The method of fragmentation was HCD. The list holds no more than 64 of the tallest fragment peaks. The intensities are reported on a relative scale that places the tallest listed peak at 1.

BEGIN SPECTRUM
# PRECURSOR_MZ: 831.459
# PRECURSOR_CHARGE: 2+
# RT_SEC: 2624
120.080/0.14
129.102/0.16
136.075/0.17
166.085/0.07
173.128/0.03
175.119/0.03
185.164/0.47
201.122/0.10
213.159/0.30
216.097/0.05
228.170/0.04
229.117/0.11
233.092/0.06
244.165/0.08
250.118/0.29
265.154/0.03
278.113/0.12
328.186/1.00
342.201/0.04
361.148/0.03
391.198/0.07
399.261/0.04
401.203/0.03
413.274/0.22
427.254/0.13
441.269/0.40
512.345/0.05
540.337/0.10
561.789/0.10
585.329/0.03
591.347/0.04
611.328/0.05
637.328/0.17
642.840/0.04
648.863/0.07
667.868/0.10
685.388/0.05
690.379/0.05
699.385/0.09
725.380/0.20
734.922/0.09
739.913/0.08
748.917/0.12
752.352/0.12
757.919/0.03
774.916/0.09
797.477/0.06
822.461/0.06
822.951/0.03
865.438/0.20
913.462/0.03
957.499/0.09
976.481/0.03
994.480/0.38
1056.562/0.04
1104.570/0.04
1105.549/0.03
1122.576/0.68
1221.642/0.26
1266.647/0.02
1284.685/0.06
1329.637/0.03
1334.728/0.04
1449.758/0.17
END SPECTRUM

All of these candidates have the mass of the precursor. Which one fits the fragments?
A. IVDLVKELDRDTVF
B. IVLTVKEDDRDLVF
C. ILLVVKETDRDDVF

Candidate A, IVDLVKELDRDTVF. Matched b and y ions: 24 for A, 11 for B and 5 for C.

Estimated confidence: very high
Peak annotations:
120.080 immonium F
166.085 y1
173.128 internal-TV-CO
185.164 a2
201.122 internal-TV
213.159 b2
228.170 internal-VK
229.117 internal-DL
265.154 y2
328.186 b3
413.274 a4
427.254 internal-VDLV
441.269 b4
512.345 a5
540.337 b5
561.789 y9 2+
591.347 b10 2+
611.328 y10 2+
637.328 y5
648.863 b11 2+
667.868 y11 2+
690.379 b12-H2O 2+
699.385 b12 2+
725.380 y12 2+
739.913 b13-H2O 2+
748.917 b13 2+
752.352 y6
774.916 y13 2+
797.477 b7
865.438 y7
994.480 y8
1104.570 y9-H2O
1105.549 y9-NH3
1122.576 y9
1221.642 y10
1334.728 y11
1449.758 y12